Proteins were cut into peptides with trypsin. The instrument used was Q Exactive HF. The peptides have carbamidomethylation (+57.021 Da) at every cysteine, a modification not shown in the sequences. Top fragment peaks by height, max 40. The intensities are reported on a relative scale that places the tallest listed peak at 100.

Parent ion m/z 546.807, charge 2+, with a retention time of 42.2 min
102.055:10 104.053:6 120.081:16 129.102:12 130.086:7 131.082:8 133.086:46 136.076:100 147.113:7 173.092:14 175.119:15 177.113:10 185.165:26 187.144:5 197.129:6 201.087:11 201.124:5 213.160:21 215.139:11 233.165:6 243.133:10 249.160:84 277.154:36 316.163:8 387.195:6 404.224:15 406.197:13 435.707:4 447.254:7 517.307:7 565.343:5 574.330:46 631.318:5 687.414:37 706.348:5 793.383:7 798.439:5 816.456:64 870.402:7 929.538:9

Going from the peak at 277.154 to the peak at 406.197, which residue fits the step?
Difference 129.043, in line with glutamate (E) (residue mass 129.043).

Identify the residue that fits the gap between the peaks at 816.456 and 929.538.
That is a gap of 113.082, so it matches leucine or isoleucine (L/I) (residue mass 113.084).

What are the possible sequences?
- YLELGITQR (0.99)

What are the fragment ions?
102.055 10 immonium E
104.053 6 unknown
120.081 16 unknown
129.102 12 unknown
130.086 7 unknown
131.082 8 unknown
133.086 46 unknown
136.076 100 immonium Y
147.113 7 unknown
173.092 14 unknown
175.119 15 y1
177.113 10 unknown
185.165 26 unknown
187.144 5 internal-IT-28
197.129 6 internal-IT-18
201.087 11 unknown
201.124 5 unknown
213.160 21 unknown
215.139 11 internal-IT
233.165 6 unknown
243.133 10 internal-LE
249.160 84 a2
277.154 36 b2
316.163 8 unknown
387.195 6 y3-17
404.224 15 y3
406.197 13 b3
435.707 4 unknown
447.254 7 unknown
517.307 7 y4
565.343 5 unknown
574.330 46 y5
631.318 5 unknown
687.414 37 y6
706.348 5 unknown
793.383 7 unknown
798.439 5 y7-18
816.456 64 y7
870.402 7 unknown
929.538 9 y8

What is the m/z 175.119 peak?
At m/z 175.119 the ion is y1, which denotes the last residue (R), charge 1+.